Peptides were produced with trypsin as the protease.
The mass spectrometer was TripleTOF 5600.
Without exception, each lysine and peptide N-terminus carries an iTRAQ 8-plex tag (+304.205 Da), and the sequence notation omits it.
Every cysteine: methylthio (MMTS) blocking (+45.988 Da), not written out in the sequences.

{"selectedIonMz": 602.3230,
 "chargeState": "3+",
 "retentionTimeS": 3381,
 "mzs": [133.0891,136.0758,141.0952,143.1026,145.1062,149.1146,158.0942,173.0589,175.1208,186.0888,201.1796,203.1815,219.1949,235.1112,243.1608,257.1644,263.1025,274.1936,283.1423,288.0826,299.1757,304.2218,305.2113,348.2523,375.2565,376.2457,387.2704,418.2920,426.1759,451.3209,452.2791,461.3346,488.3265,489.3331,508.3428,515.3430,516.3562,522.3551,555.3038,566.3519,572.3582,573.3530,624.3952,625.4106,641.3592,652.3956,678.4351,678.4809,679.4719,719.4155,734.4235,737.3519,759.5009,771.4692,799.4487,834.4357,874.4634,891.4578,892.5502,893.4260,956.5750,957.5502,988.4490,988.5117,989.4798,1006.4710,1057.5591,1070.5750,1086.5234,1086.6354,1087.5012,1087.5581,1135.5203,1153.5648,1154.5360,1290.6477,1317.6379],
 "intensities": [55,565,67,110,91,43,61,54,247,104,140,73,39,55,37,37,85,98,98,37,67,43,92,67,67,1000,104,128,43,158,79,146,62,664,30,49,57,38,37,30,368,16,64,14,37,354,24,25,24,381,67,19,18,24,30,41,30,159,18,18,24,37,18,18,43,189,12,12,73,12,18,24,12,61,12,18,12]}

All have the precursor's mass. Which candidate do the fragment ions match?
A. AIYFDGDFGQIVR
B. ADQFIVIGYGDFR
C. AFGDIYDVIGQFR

The peptide is AIYFDGDFGQIVR (A). The b and y ion matches total 12 for A, 2 for B and 5 for C.

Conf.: near certain
Assignments:
136.0758	Y immonium
158.0942	y1-NH3
175.1208	y1
186.0888	int. GQ
257.1644	y2-NH3
263.1025	int. FD
288.0826	int. DGD
305.2113	cleaved tag
348.2523	a1
376.2457	b1
387.2704	y3
461.3346	a2
489.3331	b2
572.3582	y5
624.3952	a3
652.3956	b3
719.4155	y6
834.4357	y7
891.4578	y8
989.4798	y9-NH3
1086.5234	b7
1153.5648	y10
1290.6477	b9